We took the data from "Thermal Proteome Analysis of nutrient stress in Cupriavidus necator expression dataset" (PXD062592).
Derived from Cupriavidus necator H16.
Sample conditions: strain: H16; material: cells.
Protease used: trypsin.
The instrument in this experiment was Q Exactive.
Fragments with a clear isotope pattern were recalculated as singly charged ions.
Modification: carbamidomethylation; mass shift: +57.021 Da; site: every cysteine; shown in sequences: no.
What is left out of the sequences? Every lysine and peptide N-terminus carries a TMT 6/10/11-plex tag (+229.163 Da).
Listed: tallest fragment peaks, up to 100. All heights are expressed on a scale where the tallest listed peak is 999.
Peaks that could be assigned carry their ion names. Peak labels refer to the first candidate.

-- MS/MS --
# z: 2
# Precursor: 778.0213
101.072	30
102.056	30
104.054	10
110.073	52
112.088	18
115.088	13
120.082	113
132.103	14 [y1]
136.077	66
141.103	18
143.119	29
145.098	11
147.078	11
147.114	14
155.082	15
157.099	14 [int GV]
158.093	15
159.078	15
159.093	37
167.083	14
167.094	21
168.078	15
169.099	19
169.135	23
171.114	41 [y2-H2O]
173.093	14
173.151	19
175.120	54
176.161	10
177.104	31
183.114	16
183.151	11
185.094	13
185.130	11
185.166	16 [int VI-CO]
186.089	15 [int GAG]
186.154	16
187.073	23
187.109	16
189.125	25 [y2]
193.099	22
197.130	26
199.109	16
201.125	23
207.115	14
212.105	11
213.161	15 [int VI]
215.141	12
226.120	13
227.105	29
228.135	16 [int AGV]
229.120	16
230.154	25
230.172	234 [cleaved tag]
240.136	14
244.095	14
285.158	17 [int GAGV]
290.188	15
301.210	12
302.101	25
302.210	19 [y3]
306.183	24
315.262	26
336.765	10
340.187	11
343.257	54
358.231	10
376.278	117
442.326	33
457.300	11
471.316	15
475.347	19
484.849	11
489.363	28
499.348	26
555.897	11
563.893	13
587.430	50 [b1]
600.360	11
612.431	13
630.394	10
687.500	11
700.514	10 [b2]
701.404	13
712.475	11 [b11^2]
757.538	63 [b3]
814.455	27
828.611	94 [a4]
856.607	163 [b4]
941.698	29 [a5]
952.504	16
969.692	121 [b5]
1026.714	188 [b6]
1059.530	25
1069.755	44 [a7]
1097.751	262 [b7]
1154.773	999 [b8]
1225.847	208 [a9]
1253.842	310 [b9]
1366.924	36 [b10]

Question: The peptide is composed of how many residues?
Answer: 12 amino acid residues.

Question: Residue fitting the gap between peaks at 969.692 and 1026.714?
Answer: The match is glycine (G): gap 57.022, residue mass 57.021.

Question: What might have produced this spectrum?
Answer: KLGVIGAGVIGL (confidence 0.99)

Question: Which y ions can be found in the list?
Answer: y1, y2 and y3.